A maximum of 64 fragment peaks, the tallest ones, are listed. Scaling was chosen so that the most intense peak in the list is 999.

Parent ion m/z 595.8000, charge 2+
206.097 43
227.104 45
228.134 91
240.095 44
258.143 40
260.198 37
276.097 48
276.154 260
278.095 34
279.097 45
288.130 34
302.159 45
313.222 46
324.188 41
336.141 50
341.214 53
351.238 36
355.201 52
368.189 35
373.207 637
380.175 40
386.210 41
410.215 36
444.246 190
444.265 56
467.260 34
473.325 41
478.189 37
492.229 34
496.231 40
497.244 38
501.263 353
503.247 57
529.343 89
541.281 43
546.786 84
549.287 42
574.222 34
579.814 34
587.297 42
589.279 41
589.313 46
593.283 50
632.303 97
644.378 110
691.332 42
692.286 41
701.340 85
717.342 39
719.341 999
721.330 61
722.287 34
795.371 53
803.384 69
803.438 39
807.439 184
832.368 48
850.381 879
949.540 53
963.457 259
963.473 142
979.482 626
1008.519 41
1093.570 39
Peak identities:
ion	m/z
y2	276.15
y3	373.21
y4	444.25
y5	501.26
y6	632.30
y7	719.34
y8	850.38
y9	963.46
b3	228.13
b4	341.21
y2-H2O	258.14
y3-H2O	355.20
y7-H2O	701.34
y8-H2O	832.37
b6-H2O	541.28
a4	313.22
parent-NH3++	587.30
internal PE	227.10
Candidate: GGILMSMGAPEK
Probability correct: 99%
Modifications: none
Calculated mass: 1189.5835 Da
Matched intensity: 59%

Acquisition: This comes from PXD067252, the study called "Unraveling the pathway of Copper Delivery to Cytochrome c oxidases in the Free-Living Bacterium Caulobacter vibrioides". The sample was sourced from Caulobacter vibrioides NA1000. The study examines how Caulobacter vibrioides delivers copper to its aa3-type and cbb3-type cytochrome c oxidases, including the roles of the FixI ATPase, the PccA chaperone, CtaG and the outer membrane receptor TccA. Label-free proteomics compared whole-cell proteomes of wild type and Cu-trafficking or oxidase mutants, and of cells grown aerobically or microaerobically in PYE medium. Conditions of this sample: strain: NA1000; material: whole cells. The digesting enzyme was trypsin. The spectra were recorded on timsTOF Pro.